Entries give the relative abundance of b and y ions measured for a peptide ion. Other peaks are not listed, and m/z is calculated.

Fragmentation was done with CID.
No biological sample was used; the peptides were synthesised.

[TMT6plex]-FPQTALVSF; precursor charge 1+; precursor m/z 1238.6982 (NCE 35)
(986.587 100) b7
(887.519 73) b6
(1073.619 49) b8
(774.435 35) b5
(862.467 16) y8
(703.398 12) b4
(602.350 6) b3
(377.239 5) b1

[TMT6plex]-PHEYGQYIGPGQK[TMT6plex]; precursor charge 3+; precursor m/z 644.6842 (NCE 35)
(552.769 100) b7^2
(715.430 70) y5
(609.311 60) b8^2
(658.409 34) y4
(471.238 29) b6^2
(329.708 21) y4^2
(358.219 16) y5^2
(376.276 11) y1
(778.888 11) b12^2
(1217.615 11) b8
(561.356 9) y3
(828.514 8) y6
(414.761 7) y6^2
(1274.637 7) b9
(504.334 6) y2
(714.859 6) b11^2
(941.468 6) b6
(1104.531 6) b7
(496.292 3) y7^2
(637.822 3) b9^2
(593.324 2) b3
(756.388 2) b4
(464.282 1) b2
(560.322 1) y8^2
(686.348 1) b10^2
(813.409 1) b5
(991.577 1) y7

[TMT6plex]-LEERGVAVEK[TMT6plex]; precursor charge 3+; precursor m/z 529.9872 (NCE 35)
(558.832 100) y8^2
(376.276 52) y1
(472.297 48) b2
(505.318 46) y2
(494.311 38) y7^2
(675.424 31) y4
(604.387 29) y3
(379.224 27) b4^2
(606.843 25) b9^2
(492.787 21) b7^2
(831.514 17) y6
(457.269 15) b6^2
(601.339 15) b3
(542.322 13) b8^2
(623.354 13) y9^2
(407.735 10) b5^2
(343.254 8) b1
(774.492 4) y5
(188.642 2) y1^2
(913.530 2) b6
(984.568 2) b7
(1212.679 2) b9